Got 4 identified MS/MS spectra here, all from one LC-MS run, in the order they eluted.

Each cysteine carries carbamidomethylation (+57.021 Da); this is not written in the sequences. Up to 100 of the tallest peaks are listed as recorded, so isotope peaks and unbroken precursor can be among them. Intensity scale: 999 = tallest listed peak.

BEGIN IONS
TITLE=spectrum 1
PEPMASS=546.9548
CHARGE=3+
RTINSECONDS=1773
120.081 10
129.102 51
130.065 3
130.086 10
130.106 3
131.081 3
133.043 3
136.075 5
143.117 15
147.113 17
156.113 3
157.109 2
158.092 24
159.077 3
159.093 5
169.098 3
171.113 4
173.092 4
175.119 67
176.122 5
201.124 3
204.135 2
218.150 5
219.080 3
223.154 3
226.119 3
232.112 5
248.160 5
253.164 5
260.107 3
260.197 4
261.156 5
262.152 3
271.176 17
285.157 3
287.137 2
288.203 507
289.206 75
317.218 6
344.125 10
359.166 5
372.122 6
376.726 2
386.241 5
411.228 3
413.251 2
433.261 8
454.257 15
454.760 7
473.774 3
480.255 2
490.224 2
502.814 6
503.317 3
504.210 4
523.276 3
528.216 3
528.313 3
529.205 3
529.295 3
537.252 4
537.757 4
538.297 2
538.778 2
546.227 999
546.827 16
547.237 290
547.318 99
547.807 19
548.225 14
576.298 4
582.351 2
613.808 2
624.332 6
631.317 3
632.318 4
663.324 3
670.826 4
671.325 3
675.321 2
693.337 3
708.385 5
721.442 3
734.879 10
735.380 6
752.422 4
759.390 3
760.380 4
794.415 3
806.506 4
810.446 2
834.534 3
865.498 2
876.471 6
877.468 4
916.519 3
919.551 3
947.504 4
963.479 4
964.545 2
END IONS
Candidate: AVKNMDDIKNVYTK
P(correct): 90%
Next best: nothing close
Intensity explained: 6%; Precursor neutral mass: 1637.843 Da
Peak labels:
y1-H2O+ 129.102
y1-NH3+ 130.086
y1-H2O+ isotope 130.106
imm(Y) 136.075
a2+ 143.117
y1+ 147.113
b2+ 171.113
y2+ 248.160
y3+ 411.228
b4+ 413.251
y7++ 433.261
y13+++ 523.276
y10++ 613.808
y5+ 624.332
y11++ 670.826
y11++ isotope 671.325
y12++ 734.879
y12++ isotope 735.380

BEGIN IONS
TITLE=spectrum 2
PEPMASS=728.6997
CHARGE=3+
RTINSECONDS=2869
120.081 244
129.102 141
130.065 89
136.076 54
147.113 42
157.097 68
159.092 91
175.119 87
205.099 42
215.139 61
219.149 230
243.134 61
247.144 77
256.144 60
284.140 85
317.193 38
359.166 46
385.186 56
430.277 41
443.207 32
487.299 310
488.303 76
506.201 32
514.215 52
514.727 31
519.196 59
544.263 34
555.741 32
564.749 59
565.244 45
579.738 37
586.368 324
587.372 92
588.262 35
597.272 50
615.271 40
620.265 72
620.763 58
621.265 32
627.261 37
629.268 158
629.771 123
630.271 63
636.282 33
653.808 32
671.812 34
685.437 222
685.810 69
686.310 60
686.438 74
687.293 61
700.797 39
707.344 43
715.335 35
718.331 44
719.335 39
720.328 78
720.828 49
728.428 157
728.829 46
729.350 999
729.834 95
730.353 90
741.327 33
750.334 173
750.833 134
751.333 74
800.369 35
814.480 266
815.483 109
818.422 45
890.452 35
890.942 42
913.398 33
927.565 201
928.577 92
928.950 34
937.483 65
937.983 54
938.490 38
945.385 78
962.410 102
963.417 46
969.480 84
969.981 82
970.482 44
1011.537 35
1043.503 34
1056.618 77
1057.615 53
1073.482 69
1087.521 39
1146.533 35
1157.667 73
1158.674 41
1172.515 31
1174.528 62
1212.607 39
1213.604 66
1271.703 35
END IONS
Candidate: VFGTHM(ox)SHNTELEVVGLAAR
P(correct): 99%
Next best: nothing close
Intensity explained: 53%; Precursor neutral mass: 2183.077 Da
Peak labels:
imm(F) 120.081
VG-CO internal 129.102
VG internal 157.097
y1+ 175.119
FG internal 205.099
EL-CO internal 215.139
a2+ 219.149
EL internal 243.134
b2+ 247.144
y3+ 317.193
y4+ 430.277
FGTH internal 443.207
y5+ 487.299
y5+ isotope 488.303
b10-H2O++ 555.741
b10++ 564.749
y6+ 586.368
y6+ isotope 587.372
b11-H2O++ 620.265
b11-H2O++ isotope 620.763
b11-H2O++ 2nd isotope 621.265
b11++ 629.268
b11++ isotope 629.771
b11++ 2nd isotope 630.271
y7+ 685.437
b12++ 685.810
b12++ isotope 686.310
y7+ isotope 686.438
b13-H2O++ 741.327
b13++ 750.334
b13++ isotope 750.833
b13++ 2nd isotope 751.333
y8+ 814.480
y8+ isotope 815.483
y16++ 890.452
b8+ 913.398
y9+ 927.565
y18-CH4SO++ 937.483
y18-CH4SO++ isotope 937.983
y18-CH4SO++ 2nd isotope 938.490
y18++ 969.480
y18++ isotope 969.981
y18++ 2nd isotope 970.482
y12+ 1271.703

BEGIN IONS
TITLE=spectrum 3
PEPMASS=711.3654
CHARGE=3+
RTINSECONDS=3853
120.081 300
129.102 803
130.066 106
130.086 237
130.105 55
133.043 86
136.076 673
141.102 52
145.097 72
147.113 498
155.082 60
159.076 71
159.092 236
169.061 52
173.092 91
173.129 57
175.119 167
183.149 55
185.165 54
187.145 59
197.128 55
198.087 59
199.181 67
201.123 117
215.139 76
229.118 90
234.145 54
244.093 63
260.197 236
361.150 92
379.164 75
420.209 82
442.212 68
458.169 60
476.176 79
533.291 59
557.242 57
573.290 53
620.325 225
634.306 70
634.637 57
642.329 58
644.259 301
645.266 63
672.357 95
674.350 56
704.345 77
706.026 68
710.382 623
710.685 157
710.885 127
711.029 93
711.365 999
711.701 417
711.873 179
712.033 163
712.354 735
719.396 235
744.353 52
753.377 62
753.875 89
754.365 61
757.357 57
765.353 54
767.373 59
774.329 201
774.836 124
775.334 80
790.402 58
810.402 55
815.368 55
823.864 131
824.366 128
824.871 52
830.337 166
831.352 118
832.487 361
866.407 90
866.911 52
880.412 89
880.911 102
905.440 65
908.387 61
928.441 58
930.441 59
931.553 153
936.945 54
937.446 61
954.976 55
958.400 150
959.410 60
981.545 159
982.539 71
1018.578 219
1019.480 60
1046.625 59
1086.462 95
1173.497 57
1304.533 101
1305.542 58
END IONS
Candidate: RDNEEWQQSMKDVLIIK
P(correct): 99%
Next best: nothing close
Intensity explained: 42%; Precursor neutral mass: 2131.074 Da
Peak labels:
y1-H2O+ 129.102
y1-NH3+ 130.086
y1-H2O+ isotope 130.105
y1+ 147.113
imm(W) 159.092
y3++ 187.145
y2+ 260.197
b5+ 644.259
b5+ isotope 645.266
p+++ 711.365
p+++ isotope 711.701
p+++ 2nd isotope 712.033
b12++ 774.329
b12++ isotope 774.836
b12++ 2nd isotope 775.334
b13++ 823.864
b13++ isotope 824.366
b13++ 2nd isotope 824.871
b6+ 830.337
b14++ 880.412
b14++ isotope 880.911
b15-NH3++ 928.441
b15++ 936.945
b15++ isotope 937.446
b7+ 958.400
b7+ isotope 959.410
y9+ 1046.625
b8+ 1086.462
b9+ 1173.497
b10+ 1304.533
b10+ isotope 1305.542

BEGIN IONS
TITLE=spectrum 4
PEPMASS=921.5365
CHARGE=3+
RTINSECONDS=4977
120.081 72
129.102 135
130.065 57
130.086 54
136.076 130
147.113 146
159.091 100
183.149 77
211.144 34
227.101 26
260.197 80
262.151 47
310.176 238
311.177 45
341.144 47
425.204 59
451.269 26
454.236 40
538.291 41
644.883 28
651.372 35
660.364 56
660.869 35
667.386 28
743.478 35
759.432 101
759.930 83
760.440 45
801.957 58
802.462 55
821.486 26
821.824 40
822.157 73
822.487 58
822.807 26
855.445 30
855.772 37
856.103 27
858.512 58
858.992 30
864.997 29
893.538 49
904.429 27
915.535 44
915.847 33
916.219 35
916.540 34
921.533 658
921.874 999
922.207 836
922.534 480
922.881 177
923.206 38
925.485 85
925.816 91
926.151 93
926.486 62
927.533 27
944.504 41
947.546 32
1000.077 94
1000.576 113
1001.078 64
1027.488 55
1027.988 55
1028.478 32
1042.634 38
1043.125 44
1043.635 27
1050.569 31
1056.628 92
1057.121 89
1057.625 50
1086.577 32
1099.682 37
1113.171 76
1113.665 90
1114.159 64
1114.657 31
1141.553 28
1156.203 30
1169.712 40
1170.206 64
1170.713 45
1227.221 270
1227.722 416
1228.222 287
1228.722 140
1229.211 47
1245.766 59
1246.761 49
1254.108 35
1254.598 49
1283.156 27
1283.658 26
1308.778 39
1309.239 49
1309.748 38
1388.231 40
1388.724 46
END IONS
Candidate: AIDRRPAAIPVQTQPLTLGILLDYK
P(correct): 98%
Next best: nothing close
Intensity explained: 40%; Precursor neutral mass: 2761.588 Da
Peak labels:
y1-H2O+ 129.102
y1-NH3+ 130.086
imm(Y) 136.076
y1+ 147.113
y2+ 310.176
y2+ isotope 311.177
y3+ 425.204
y4+ 538.291
b12++ 644.883
y5+ 651.372
b14++ 759.432
b14++ isotope 759.930
y14++ 801.957
y14++ isotope 802.462
y7+ 821.486
y22+++ 821.824
y22+++ isotope 822.157
y22+++ 2nd isotope 822.487
p-H2O+++ 915.535
p-NH3+++ 915.847
b9-NH3+ 947.546
b19++ 1000.077
b19++ isotope 1000.576
b19++ 2nd isotope 1001.078
b20++ 1056.628
b20++ isotope 1057.121
b20++ 2nd isotope 1057.625
b21++ 1113.171
b21++ isotope 1113.665
b21++ 2nd isotope 1114.159
b21++ 3rd isotope 1114.657
b22++ 1169.712
b22++ isotope 1170.206
b22++ 2nd isotope 1170.713
b23++ 1227.221
b23++ isotope 1227.722
b23++ 2nd isotope 1228.222
b23++ 3rd isotope 1228.722
y11+ 1245.766
y11+ isotope 1246.761
b24++ 1308.778

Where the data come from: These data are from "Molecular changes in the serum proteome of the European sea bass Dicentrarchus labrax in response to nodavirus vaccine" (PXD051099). The sample originates from Dicentrarchus labrax. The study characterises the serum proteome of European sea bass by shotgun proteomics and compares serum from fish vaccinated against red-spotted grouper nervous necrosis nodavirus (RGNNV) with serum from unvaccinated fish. The sample: material: blood serum. Digestion protease: trypsin. Instrument of acquisition: Orbitrap Exploris 480.